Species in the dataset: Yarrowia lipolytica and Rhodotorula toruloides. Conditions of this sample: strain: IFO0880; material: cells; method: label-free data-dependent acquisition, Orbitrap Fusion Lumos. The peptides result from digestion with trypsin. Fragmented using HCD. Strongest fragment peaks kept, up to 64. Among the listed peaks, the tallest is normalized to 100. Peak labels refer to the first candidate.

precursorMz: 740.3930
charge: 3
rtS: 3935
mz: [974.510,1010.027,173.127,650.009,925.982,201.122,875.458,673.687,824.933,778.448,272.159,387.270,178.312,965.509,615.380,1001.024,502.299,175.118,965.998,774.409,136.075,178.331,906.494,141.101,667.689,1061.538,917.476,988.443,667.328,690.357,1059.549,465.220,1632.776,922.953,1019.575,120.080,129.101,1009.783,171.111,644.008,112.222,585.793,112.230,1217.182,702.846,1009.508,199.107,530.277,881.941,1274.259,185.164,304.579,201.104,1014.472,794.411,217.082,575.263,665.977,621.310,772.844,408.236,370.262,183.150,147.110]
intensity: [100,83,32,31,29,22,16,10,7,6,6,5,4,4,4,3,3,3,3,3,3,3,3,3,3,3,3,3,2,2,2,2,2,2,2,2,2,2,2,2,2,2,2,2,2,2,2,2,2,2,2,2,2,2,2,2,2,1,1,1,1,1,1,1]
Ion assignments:
| m/z | ion |
|---|---|
| 974.51 | y16(2+) |
| 1010.03 | y17(2+) |
| 173.13 | a2 |
| 650.01 | y16(3+) |
| 925.98 | y15(2+) |
| 201.12 | b2 |
| 875.46 | y14(2+) |
| 673.69 | y17(3+) |
| 824.93 | y13(2+) |
| 778.45 | y6 |
| 272.16 | b3 |
| 387.27 | y3 |
| 965.51 | y16-H2O(2+) |
| 615.38 | y5 |
| 1001.02 | y17-H2O(2+) |
| 502.30 | y4 |
| 175.12 | y1 |
| 966.00 | y16-NH3(2+) |
| 774.41 | y12(2+) |
| 136.08 | immonium Y |
| 906.49 | y7 |
| 917.48 | y15-NH3(2+) |
| 1059.55 | y18(2+) |
| 1019.58 | y8 |
| 171.11 | internal VA |
| 199.11 | internal PT |
Proposed peptide: TVAPTTTNREELQYLDLVR
Chance of being right: 0.99
Other contenders: nothing close
PTMs: none
Molecular formula: C96H159N27O33
Monoisotopic mass: 2218.1594 Da
Mass error: -1.0 ppm
Bonds covered: 14 of 18
Source protein: thymidylate synthase (FGENESH: predicted gene_14.81, A0A0K3CQB4)
Order not fixed by the main ion series: N8-E11, L17-V18